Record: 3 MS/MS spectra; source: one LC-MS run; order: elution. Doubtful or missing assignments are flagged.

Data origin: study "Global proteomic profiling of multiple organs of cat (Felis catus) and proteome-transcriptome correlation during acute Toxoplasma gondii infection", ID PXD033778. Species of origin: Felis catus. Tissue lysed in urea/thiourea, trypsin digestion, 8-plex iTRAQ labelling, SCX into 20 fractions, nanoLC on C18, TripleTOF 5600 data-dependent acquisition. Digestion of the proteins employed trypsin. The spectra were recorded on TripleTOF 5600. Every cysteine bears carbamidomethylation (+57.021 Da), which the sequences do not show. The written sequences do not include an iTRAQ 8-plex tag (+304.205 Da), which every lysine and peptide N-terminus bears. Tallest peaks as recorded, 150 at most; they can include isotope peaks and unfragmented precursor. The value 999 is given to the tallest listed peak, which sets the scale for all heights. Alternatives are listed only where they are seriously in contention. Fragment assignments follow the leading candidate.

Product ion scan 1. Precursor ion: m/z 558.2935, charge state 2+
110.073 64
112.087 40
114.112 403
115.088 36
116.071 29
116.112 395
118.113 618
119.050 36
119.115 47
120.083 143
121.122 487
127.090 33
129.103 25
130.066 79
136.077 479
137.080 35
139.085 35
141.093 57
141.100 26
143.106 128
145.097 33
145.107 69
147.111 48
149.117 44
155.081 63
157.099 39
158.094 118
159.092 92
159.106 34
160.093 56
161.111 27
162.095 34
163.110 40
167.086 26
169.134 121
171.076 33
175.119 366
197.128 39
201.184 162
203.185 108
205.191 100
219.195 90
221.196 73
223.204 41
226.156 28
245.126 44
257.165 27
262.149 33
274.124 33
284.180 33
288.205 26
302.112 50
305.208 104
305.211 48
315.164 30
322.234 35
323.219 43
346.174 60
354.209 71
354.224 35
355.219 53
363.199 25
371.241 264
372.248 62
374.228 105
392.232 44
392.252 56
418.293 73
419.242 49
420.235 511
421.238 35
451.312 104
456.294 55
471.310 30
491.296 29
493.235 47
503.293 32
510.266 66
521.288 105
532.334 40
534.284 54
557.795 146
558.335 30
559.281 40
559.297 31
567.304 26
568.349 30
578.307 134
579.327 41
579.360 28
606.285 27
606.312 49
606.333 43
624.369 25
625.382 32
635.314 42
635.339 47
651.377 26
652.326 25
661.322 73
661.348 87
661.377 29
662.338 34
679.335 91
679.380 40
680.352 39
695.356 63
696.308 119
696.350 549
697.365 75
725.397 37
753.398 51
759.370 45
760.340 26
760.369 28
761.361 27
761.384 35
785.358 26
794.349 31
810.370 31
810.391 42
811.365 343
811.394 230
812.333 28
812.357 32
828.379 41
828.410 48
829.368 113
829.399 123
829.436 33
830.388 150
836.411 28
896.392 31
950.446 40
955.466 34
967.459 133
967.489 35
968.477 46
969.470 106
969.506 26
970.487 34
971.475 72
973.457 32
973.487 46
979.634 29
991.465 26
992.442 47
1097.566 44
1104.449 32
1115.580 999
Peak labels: nothing assigned
Assignment: none found
Precursor neutral mass: 1114.572 Da

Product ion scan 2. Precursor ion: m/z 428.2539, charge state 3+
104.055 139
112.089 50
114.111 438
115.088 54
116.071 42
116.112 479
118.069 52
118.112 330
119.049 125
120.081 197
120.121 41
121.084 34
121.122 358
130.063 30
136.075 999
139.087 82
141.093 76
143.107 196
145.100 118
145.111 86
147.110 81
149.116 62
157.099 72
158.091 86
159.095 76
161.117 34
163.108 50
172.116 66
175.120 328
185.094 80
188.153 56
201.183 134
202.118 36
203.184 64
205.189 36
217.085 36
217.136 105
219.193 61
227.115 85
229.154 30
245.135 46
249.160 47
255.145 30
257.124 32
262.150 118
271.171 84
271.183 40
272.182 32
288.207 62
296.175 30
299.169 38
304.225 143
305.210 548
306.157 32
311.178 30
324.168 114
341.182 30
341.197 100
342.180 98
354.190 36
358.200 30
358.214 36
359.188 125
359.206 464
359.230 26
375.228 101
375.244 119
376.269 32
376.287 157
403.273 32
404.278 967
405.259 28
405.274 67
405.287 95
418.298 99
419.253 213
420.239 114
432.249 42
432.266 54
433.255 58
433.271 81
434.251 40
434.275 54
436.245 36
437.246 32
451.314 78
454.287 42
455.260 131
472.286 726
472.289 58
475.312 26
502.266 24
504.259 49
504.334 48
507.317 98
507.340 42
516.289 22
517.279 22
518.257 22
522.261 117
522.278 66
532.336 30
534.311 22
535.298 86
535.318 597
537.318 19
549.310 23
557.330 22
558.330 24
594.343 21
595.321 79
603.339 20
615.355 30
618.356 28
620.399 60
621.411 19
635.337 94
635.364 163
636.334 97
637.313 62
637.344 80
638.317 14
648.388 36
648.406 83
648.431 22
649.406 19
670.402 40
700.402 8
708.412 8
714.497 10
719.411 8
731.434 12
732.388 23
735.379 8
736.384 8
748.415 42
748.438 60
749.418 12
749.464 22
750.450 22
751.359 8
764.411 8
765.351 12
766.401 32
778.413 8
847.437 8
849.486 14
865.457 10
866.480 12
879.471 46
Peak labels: 288.21 y(2), 375.23 y(3), 472.29 y(4), 635.34 y(5), 748.44 y(6), 879.47 y(7), 404.28 b(1), 535.32 b(2), 648.41 b(3), 271.17 y(2)-NH3, 358.21 y(3)-NH3, 455.26 y(4)-NH3, 376.29 a(1), 507.32 a(2), 620.40 a(3), 504.26 internal YPSR, 104.06 imm(M), 136.08 imm(Y), 305.21 intact tag, 114.11 reporter ion, 116.11 reporter ion, 118.11 reporter ion, 120.12 reporter ion, 121.12 reporter ion, 649.41 b(3) 13C
Assignment: VMLYPSRI
Match probability: 70%
Lower-ranked matches: nothing close
Precursor neutral mass: 1281.740 Da

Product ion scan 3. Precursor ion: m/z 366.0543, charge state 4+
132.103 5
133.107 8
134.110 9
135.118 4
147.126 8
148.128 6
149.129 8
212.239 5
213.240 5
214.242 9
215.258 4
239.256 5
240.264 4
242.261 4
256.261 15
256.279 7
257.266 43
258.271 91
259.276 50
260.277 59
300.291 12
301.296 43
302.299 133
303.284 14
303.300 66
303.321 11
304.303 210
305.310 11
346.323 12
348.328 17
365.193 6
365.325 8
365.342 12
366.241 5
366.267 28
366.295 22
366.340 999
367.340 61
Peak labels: nothing assigned
Assignment: no confident match
Precursor neutral mass: 1460.188 Da